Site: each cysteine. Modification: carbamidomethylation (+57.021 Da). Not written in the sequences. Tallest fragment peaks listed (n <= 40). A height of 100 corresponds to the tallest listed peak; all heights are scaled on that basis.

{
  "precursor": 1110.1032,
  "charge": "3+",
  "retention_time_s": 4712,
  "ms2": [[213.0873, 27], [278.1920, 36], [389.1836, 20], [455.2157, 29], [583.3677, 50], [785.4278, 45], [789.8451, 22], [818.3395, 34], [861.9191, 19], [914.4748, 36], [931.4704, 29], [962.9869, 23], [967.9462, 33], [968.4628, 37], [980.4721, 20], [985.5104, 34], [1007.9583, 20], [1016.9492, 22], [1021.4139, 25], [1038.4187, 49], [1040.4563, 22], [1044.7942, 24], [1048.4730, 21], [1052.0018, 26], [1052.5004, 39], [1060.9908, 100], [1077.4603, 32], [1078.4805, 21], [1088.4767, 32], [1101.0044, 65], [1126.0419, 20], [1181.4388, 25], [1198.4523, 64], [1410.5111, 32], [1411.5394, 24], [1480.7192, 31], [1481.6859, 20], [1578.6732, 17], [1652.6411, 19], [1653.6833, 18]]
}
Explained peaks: 583.3677 y5, 785.4278 y7, 914.4748 y8, 985.5104 y9, 818.3395 b7, 1038.4187 b9, 1198.4523 b10, 1652.6411 b14, 1578.6732 y14-98, 789.8451 y14-98(2+), 1016.9492 y18-98(2+), 1181.4388 b10-17, 1077.4603 p-98(3+), 213.0873 internal-PD, 389.1836 internal-PYQ, 455.2157 internal-PDLE
Match: APYQENDGYCPDLELS(+79.97)DS(+79.97)EAESDGNK(+4.03)EK(+4.03)
Match probability: 0.90
Alternatives: nothing close
Chemical formula: C130H188[2H]8N34O62P2S
Precursor mass error: -1.5 ppm
Bonds covered: 8 of 27
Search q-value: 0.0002
Protein: Protein Jade-3 (JADE3, Q92613)
Neutral mass: 3327.288 Da

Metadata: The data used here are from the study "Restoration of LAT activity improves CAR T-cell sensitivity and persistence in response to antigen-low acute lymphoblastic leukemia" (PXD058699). Species of origin: Homo sapiens. Sample conditions: strain: Jurkat (CD22BBz CAR clone) co-incubated with NALM6; material: cells; time: 15 min co-incubation; extract: phosphopeptides (TiO2 and Fe-NTA enrichment); fraction: high pH fraction 11. The proteins had been digested by trypsin. Fragmentation was carried out by HCD, with Q Exactive HF-X as the instrument.